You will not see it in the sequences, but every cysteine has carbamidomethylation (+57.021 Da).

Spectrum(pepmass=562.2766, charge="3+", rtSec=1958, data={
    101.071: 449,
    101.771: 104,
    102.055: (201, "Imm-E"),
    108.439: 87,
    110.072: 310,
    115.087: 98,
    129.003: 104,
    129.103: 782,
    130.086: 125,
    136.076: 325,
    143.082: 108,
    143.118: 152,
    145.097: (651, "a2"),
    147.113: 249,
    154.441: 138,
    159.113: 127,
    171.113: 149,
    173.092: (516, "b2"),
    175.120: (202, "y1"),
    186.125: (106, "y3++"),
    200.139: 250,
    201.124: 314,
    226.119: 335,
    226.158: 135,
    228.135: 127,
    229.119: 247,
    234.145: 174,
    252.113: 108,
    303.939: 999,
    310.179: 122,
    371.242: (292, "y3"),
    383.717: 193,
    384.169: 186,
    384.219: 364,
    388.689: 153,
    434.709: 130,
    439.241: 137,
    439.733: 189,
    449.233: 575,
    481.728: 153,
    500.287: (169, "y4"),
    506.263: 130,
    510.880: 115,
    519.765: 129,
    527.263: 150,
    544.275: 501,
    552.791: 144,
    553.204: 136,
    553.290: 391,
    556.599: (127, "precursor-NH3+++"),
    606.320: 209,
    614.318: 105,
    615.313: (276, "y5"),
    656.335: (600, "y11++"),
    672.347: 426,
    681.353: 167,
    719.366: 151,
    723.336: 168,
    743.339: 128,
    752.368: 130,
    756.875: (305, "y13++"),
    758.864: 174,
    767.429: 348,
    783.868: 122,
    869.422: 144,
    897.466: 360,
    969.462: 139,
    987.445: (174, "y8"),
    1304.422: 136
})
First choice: TASNPKVENEDEPVR
Confidence: firm
Molecular formula: C69H113N21O28
Calculated mass: 1683.8064 Da
Error: +0.9 ppm
Explained intensity: 22%
Backbone bonds with an ion: 7 of 14
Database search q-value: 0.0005
Taxon: Mus musculus
Neutral mass: 1683.808 Da
Residues whose order the peaks leave open: T1-A2, S3-N4, P5-V7, E8-E10, P13-V14

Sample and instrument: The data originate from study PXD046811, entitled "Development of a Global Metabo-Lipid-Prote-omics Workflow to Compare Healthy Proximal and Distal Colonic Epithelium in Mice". Material from Mus musculus was analysed. Conditions of this sample: genotype: wild type; health: healthy. Digestion enzyme: trypsin. Spectra were recorded on Q Exactive HF-X using HCD fragmentation.